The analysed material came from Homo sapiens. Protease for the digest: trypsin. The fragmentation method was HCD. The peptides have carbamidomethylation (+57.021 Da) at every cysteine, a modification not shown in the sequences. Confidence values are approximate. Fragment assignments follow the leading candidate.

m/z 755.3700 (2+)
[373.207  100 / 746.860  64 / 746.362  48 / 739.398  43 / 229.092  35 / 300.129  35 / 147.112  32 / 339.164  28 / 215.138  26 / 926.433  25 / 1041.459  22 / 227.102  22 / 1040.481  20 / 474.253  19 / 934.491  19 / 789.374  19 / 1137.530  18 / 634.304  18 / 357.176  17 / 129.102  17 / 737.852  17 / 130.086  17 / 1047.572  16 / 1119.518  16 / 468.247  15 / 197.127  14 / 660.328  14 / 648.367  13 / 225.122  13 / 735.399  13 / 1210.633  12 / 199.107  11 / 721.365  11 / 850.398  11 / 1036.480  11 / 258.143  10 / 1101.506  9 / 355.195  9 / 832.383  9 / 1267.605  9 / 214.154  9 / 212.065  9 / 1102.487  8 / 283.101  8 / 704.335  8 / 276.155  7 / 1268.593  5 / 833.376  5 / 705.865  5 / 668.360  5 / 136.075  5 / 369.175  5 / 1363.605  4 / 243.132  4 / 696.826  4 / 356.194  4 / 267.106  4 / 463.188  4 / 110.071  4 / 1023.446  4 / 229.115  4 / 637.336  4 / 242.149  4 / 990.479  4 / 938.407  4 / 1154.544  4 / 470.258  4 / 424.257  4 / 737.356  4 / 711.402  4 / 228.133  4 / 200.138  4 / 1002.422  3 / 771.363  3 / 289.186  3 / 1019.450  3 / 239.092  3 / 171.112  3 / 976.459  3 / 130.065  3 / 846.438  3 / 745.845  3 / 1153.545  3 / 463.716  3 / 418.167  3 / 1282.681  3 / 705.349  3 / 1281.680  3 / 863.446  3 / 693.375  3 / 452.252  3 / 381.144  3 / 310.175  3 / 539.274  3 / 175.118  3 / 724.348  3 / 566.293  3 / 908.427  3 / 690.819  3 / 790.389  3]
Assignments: y1 147.112 | y2 276.155 | y3 373.207 | y4 474.253 | y5 660.328 | y6 789.374 | y7 926.433 | y7²⁺ 463.716 | y8 1040.481 | y9 1153.545 | y10 1267.605 | y10²⁺ 634.304 | b2 243.132 | b3 357.176 | b4 470.258 | b6 721.365 | b7 850.398 | b8 1036.480 | b9 1137.530 | b11 1363.605 | y1-H2O 129.102 | y1-NH3 130.086 | y2-H2O 258.143 | y3-H2O 355.195 | y6-H2O 771.363 | y7-H2O 908.427 | y8-NH3 1023.446 | b2-H2O 225.122 | b3-H2O 339.164 | b4-H2O 452.252 | b5-H2O 566.293 | b6-NH3 704.335 | b7-H2O 832.383 | b7-NH3 833.376 | b8-NH3 1019.450 | b9-H2O 1119.518 | a2 215.138 | parent-H2O²⁺ 746.362 | parent-NH3²⁺ 746.860 | internal TP-CO 171.112 | internal TP 199.107 | internal LN-CO 200.138 | internal PE 227.102 | internal LN 228.133 | internal HE 267.106 | imm H 110.071 | y9+i 1154.544
Candidate: Q(deam)LNLNHEWTPEK, 95%
Formula: C67H100N18O22
Monoisotopic mass: 1508.7260 Da
Error: -0.3 ppm
Backbone bonds with an ion: 10 of 11
From protein: Volume-regulated anion channel subunit LRRC8E (LRRC8E, Q6NSJ5)
Taxon: Homo sapiens
Measured neutral mass: 1508.725 Da
Order not shown by the fragments: Q1-L2